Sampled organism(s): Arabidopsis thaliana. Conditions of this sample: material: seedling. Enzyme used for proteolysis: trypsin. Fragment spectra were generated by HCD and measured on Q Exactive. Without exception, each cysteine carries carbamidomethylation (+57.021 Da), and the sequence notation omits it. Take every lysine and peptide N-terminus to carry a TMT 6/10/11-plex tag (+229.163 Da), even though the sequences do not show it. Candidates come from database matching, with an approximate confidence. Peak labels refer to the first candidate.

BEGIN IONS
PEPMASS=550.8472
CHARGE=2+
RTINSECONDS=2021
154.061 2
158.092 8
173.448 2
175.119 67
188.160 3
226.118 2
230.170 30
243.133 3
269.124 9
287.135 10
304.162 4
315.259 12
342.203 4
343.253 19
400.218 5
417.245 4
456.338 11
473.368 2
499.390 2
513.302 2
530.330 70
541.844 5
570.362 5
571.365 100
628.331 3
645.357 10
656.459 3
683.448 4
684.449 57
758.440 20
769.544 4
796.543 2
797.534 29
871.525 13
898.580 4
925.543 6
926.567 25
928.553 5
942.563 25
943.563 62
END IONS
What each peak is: 175.119 [y(1) +R] | 304.162 [y(2) +E] | 417.245 [y(3) +L] | 530.330 [y(4) +L] | 645.357 [y(5) +D] | 758.440 [y(6) +L] | 343.253 [b(1) +L] | 456.338 [b(2) +L] | 571.365 [b(3) +D] | 684.449 [b(4) +L] | 797.534 [b(5) +L] | 158.092 [y(1)-NH3] | 287.135 [y(2)-NH3] | 400.218 [y(3)-NH3] | 513.302 [y(4)-NH3] | 628.331 [y(5)-NH3] | 315.259 [a(1)] | 656.459 [a(4)] | 769.544 [a(5)] | 541.844 [p-H2O++] | 243.133 [int LE] | 342.203 [int LDL] | 230.170 [tag ion]
Top hit: LLDLLER
Confidence in the match: tentative, 50%
Not ruled out: ILDLIER [tentative, 50%]
I/L variants: identical fragment masses.
Precursor neutral mass: 1099.680 Da